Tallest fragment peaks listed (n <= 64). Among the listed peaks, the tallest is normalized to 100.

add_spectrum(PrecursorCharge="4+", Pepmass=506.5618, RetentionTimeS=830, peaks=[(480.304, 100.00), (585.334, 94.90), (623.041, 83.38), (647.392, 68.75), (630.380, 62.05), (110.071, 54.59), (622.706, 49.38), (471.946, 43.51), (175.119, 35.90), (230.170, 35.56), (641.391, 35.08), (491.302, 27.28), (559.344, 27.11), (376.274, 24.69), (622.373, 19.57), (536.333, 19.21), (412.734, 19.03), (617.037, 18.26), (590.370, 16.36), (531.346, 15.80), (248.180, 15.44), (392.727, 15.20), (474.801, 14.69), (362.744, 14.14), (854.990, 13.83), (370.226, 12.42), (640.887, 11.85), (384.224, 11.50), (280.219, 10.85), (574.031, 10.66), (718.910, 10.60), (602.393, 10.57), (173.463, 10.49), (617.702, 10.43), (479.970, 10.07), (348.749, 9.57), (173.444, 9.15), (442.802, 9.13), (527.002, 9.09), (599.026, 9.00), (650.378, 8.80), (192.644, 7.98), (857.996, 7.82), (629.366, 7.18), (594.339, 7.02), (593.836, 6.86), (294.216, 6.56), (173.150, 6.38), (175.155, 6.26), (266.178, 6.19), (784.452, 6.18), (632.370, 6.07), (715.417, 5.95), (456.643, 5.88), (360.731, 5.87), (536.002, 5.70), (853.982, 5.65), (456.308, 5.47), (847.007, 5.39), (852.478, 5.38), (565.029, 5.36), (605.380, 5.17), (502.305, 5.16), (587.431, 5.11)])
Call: [+229.1629]-K[+229.1629]HIEK[+229.1629]DPALER, probability 0.95
Mods: a TMT 6/10/11-plex tag on the N-terminus, a TMT 6/10/11-plex tag on K1 and a TMT 6/10/11-plex tag on K5 | Formula: C82[13C]12H158N21[15N]3O24 | Calculated monoisotopic mass: 2022.2194 Da | Error: -0.7 ppm | Bonds covered: 7 of 10 | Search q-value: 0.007 | Measured neutral mass: 2022.218 Da
Peak labels: 110.071: imm(H), 175.119: y1, 230.170: intact tag, 294.216: b1++, 362.744: b2++, 474.801: b4-H2O++, 480.304: b6+++, 502.305: precursor-NH3++++, 536.333: b8+++, 574.031: b9+++, 585.334: y5, 587.431: b1, 593.836: y8++, 594.339: y8++ isotope, 617.037: b10+++, 650.378: y9++, 715.417: int IEK[+229.1629]D, 718.910: y10++

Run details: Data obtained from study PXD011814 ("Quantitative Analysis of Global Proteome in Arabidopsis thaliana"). Derived from Arabidopsis thaliana. Sample conditions: material: seedling. The digestion used trypsin. MS/MS on Q Exactive, fragmentation by HCD.